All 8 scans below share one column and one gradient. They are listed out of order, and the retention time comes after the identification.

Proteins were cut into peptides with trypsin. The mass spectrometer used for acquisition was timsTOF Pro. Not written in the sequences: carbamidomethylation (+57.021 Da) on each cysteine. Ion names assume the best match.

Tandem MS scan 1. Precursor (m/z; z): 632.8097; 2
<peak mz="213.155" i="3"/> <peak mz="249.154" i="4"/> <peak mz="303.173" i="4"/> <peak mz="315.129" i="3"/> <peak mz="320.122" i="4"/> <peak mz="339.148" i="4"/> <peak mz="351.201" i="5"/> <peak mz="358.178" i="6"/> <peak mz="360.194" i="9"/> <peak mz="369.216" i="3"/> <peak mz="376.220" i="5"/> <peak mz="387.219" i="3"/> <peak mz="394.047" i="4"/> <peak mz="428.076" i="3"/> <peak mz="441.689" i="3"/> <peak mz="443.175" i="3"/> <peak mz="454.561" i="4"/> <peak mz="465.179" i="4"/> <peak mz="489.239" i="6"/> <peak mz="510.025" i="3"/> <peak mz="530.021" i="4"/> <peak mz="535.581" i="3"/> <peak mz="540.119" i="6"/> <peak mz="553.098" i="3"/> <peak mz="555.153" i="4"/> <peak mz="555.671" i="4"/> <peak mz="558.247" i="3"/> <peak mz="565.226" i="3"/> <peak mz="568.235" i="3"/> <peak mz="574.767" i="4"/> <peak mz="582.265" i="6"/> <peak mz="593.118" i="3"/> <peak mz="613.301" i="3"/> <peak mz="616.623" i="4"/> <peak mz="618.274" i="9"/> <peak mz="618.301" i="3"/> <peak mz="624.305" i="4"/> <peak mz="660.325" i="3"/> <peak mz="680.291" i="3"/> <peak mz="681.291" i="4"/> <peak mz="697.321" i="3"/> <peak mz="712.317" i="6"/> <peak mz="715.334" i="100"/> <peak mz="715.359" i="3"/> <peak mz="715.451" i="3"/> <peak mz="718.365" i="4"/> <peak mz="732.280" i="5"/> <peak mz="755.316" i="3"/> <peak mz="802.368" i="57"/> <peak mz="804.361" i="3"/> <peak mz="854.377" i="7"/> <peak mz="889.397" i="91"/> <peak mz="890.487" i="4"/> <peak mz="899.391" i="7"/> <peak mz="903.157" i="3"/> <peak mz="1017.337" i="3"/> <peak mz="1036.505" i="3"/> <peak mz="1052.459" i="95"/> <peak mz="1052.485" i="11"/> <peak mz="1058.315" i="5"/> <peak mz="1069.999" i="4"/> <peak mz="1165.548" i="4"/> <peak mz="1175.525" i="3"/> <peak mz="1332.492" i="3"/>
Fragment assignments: 715.334: y6+, 1052.459: y9+, 889.397: y8+, 802.368: y7+, 618.274: y5+, 360.194: y3+, 489.239: y4+, 358.178: y6++, 376.220: b3+, 574.767: y10-NH3++, 303.173: y2+, 624.305: precursor-NH3++, 1165.548: y10+, 697.321: y6-H2O+, 443.175: int(SPEE), 315.129: int(EGQ)
Peptide: VLYSSPEEGQR (high, 99%)
Recorded at 20.9 min

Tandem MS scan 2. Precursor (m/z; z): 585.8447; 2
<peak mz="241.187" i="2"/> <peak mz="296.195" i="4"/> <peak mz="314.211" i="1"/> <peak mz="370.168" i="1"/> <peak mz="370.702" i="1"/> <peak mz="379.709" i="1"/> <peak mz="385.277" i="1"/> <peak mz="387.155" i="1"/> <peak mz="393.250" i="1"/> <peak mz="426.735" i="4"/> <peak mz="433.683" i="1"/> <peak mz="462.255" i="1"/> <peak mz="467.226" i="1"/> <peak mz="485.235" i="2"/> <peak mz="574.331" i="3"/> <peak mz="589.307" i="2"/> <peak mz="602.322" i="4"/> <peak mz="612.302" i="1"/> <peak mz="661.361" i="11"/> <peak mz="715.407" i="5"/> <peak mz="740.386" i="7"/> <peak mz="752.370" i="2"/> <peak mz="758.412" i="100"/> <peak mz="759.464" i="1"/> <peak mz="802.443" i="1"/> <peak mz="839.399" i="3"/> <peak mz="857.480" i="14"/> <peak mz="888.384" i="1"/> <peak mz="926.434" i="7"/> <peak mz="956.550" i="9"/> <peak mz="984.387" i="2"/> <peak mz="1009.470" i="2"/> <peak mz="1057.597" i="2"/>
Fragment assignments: 758.412: y7+, 857.480: y8+, 661.361: y6+, 956.550: y9+, 296.195: b3-H2O+, 574.331: y5+, 485.235: int(PSNSV), 1057.597: y10+, 379.709: y7++, 314.211: b3+, 370.702: y7-H2O++
Peptide: LTVVPSNSVVR (high, 99%)
Recorded at 41.7 min

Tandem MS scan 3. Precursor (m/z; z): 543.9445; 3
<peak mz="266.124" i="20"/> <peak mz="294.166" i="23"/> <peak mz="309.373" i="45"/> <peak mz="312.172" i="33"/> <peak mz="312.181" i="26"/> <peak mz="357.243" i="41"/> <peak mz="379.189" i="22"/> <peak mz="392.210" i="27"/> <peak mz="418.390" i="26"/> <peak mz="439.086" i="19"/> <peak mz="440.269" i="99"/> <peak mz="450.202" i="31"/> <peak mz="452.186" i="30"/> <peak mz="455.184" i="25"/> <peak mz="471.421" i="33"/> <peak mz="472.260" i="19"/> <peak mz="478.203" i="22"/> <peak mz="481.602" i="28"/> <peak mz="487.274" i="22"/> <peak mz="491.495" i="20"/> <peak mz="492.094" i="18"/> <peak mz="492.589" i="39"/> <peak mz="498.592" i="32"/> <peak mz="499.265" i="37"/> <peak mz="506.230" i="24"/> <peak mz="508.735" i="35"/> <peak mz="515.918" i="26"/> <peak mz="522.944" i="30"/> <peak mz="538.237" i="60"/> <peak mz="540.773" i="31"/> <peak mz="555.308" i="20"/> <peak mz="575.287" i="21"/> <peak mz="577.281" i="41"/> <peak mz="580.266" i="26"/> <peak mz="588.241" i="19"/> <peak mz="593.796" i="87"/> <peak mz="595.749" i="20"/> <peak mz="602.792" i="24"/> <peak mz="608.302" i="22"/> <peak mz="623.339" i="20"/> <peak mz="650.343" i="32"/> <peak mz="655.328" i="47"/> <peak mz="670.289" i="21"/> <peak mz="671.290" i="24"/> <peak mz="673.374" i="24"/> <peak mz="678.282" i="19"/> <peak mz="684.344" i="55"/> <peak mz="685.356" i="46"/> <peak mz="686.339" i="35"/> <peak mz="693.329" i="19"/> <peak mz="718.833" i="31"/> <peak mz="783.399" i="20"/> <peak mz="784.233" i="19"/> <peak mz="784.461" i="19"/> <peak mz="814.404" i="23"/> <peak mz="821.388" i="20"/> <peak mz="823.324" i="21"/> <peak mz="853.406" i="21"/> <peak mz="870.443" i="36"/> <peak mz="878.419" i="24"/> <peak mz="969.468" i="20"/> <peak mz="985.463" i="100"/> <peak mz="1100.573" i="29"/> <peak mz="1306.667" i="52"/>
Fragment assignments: 985.463: y8+, 440.269: y3+, 538.237: int(EDHR), 684.344: y5+, 685.356: y12++, 870.443: y7+, 540.773: y9-H2O++, 392.210: y6++, 853.406: y7-NH3+, 555.308: y4+, 783.399: y6+
Peptide: M(+15.99)IALSIDSVEDHRK (high, 99%)
Recorded at 38.6 min

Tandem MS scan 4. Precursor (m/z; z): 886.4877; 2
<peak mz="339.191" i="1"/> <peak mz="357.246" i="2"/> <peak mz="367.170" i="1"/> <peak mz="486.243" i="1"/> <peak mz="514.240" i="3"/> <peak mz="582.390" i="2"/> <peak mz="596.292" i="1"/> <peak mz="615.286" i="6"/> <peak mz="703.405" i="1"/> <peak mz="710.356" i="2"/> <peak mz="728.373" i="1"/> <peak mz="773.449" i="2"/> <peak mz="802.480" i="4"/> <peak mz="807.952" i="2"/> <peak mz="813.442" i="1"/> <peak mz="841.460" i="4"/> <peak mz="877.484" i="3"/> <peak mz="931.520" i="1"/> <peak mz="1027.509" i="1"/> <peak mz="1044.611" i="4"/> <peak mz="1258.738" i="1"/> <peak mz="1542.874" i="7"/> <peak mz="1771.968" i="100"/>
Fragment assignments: 1771.968: precursor+, 1542.874: y13+, 615.286: b6+, 802.480: y7+, 841.460: b8+, 1044.611: y9+, 514.240: b5+, 877.484: precursor-H2O++, 357.246: y3+, 710.356: b7-H2O+, 582.390: y5+, 728.373: b7+, 813.442: b15++, 931.520: y8+, 486.243: a5+, 1258.738: y11+, 367.170: b4+, 1027.509: b10+, 703.405: y12++
Peptide: SAAHFTLIEGYPKPLK (high, 99%)
Recorded at 52.9 min

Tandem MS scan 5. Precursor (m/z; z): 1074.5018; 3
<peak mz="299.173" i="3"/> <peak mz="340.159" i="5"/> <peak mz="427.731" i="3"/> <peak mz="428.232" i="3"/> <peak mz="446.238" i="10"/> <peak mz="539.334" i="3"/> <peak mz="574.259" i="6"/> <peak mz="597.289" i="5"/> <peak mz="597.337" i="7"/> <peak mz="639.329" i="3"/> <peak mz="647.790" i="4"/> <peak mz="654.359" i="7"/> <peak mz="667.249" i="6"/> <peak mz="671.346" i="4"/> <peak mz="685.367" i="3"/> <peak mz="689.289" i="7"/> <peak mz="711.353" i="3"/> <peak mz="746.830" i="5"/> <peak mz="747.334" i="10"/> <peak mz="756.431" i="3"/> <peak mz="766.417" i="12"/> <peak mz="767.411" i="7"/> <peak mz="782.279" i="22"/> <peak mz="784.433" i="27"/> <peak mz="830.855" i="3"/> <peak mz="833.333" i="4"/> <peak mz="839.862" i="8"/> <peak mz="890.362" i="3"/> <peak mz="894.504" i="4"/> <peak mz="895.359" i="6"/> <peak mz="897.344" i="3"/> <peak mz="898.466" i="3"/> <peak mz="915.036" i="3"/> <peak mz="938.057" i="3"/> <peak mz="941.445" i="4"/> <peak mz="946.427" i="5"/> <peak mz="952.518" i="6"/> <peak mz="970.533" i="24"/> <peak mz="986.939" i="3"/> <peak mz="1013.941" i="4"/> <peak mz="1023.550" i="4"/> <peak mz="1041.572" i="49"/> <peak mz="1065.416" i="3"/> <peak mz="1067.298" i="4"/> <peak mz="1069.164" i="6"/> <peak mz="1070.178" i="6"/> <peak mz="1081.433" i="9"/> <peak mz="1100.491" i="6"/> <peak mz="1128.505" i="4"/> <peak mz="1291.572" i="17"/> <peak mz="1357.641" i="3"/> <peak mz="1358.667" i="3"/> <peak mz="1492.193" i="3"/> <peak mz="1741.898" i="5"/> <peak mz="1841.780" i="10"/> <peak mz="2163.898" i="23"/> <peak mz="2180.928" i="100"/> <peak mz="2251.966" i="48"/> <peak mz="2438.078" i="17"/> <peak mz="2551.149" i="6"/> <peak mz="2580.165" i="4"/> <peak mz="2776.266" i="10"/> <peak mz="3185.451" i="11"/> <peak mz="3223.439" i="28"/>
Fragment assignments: 2180.928: y20+, 1041.572: b11+, 2251.966: y21+, 784.433: b8+, 970.533: b10+, 2163.898: y20-NH3+, 782.279: y6+, 1291.572: y10+, 2438.078: y23+, 766.417: b8-H2O+, 446.238: b4+, 1841.780: y16+, 2776.266: y27+, 1081.433: y8+, 839.862: y15++, 767.411: b8-NH3+, 667.249: y5+, 895.359: y7+, 952.518: b10-H2O+, 2551.149: y24+, 746.830: y13++, 340.159: int(PGGQ), 671.346: b7+, 1023.550: b11-H2O+, 1013.941: y18++, 830.855: y15-H2O++, 299.173: b3+, 428.232: b4-H2O+
Peptide: QLGFPGAISVAPGGQYGEGSGPIWLDDMNCK (high, 99%)
Recorded at 90.8 min

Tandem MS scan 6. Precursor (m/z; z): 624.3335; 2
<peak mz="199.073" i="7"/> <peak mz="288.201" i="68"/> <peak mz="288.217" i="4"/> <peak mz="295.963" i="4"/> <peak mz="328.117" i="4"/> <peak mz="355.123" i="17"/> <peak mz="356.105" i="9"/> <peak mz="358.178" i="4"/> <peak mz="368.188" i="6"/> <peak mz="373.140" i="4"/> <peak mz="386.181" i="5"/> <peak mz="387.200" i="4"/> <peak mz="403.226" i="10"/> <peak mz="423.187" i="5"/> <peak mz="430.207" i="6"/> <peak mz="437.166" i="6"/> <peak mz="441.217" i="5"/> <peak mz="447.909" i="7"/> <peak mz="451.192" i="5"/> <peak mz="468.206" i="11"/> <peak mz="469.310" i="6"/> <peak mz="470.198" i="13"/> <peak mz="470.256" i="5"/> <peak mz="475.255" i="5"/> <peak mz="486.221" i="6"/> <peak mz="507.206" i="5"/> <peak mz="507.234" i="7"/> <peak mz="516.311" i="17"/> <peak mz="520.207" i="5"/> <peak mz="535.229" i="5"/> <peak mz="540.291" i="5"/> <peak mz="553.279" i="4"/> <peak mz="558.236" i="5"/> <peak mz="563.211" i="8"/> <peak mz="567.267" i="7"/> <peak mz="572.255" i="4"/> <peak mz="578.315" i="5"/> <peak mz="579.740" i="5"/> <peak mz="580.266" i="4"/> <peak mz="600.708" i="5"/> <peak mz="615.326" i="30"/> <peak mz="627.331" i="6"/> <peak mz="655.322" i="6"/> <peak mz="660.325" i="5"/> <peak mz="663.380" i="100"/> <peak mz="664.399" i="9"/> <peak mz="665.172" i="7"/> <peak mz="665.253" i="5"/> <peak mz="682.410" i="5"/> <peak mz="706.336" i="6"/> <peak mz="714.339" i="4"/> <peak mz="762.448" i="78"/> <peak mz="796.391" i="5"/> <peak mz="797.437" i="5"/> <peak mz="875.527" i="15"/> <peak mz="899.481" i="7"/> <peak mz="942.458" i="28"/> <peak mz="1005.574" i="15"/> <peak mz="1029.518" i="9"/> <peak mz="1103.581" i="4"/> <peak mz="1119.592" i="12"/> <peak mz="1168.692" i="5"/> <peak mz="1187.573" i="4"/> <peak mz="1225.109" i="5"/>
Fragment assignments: 663.380: y5+, 762.448: y6+, 288.201: y2+, 615.326: precursor-H2O++, 942.458: b8-H2O+, 516.311: y4+, 355.123: b3-H2O+, 875.527: y7+, 1119.592: y9+, 468.206: b4-H2O+, 403.226: y3+, 356.105: b3-NH3+, 567.267: b5-H2O+, 486.221: b4+, 475.255: int(VFLD), 714.339: b6-H2O+, 373.140: b3+
Peptide: QDELVFLDLR (high, 99%)
Recorded at 78.5 min

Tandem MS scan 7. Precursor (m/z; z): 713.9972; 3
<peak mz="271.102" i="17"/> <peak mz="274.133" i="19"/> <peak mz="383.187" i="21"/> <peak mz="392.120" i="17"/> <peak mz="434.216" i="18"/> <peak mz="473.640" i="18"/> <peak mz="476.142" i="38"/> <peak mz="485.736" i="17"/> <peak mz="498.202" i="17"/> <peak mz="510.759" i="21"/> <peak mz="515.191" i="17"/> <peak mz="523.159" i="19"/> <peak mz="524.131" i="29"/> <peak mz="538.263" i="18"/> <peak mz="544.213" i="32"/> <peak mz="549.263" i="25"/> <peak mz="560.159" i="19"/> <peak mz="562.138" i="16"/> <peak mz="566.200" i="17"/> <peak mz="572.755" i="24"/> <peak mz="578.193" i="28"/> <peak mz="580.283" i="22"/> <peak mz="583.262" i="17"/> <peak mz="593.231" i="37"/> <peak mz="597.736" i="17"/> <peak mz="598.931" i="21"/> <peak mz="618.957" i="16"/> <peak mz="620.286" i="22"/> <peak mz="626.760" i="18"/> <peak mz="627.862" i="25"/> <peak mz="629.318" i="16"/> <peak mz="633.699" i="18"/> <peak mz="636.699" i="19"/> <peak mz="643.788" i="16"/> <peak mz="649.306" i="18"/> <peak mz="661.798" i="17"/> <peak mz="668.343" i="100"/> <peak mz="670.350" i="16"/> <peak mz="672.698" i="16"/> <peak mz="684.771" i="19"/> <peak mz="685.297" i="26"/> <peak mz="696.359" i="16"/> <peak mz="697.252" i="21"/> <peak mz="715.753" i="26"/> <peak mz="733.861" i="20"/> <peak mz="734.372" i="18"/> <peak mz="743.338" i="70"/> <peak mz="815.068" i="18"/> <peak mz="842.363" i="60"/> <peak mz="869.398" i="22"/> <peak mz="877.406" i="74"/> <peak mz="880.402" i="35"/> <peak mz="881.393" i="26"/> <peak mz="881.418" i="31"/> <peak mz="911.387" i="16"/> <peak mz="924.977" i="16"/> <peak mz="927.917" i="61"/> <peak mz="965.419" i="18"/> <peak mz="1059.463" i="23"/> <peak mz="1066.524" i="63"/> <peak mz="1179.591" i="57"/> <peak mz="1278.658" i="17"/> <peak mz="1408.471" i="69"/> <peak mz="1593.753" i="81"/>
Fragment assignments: 668.343: y12++, 1593.753: y14+, 877.406: y15++, 743.338: y6+, 1066.524: y9+, 927.917: y16++, 1179.591: y10+, 476.142: int(CEEG), 880.402: y7+, 580.283: y5+, 1278.658: y11+
Peptide: GDITCEEGVISVHYANYGR (high, 99%)
Recorded at 55.2 min

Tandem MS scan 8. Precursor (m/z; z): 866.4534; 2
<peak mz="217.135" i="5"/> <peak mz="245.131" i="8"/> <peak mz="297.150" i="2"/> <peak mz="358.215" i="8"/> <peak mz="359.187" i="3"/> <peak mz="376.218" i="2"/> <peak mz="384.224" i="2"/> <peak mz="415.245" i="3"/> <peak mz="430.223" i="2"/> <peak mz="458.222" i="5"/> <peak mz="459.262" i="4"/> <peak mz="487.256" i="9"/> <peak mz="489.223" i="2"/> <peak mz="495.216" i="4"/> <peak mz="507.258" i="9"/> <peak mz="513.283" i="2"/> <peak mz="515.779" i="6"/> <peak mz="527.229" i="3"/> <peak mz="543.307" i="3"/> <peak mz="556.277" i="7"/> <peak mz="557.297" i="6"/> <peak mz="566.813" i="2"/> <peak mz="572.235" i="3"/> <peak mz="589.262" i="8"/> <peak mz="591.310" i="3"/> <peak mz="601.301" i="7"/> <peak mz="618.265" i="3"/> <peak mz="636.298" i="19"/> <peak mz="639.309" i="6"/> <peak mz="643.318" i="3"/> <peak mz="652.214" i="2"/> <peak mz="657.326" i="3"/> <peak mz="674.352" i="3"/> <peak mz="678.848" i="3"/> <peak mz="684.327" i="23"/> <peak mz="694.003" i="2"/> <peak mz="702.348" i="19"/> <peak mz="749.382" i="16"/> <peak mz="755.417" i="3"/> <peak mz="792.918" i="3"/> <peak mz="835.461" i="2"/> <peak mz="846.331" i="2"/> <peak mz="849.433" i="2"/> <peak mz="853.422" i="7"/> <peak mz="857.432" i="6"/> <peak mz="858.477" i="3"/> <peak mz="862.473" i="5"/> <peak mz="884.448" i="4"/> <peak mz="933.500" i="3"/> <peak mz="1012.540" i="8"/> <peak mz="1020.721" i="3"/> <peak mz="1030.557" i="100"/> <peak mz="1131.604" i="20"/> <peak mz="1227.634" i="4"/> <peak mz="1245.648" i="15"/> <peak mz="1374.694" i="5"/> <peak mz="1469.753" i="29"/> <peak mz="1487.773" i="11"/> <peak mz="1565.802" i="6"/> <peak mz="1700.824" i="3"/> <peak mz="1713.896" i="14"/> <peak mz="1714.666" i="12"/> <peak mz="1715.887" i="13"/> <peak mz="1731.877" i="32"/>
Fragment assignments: 1030.557: y9+, 1469.753: y13-H2O+, 1131.604: y10+, 636.298: y5+, 702.348: b6+, 749.382: y6+, 1245.648: y11+, 1487.773: y13+, 507.258: y4+, 487.256: b4+, 358.215: b3+, 1012.540: y9-H2O+, 245.131: b2+, 601.301: b5+, 515.779: y9++, 557.297: y10-H2O++, 217.135: a2+, 1374.694: y12+, 458.222: int(LENT), 862.473: y7+, 1227.634: y11-H2O+, 459.262: a4+, 933.500: y8+, 678.848: y12-H2O++, 674.352: a6+, 376.218: y3+
Peptide: MLLENTPALIEMQTK (high, 99%)
Recorded at 75.1 min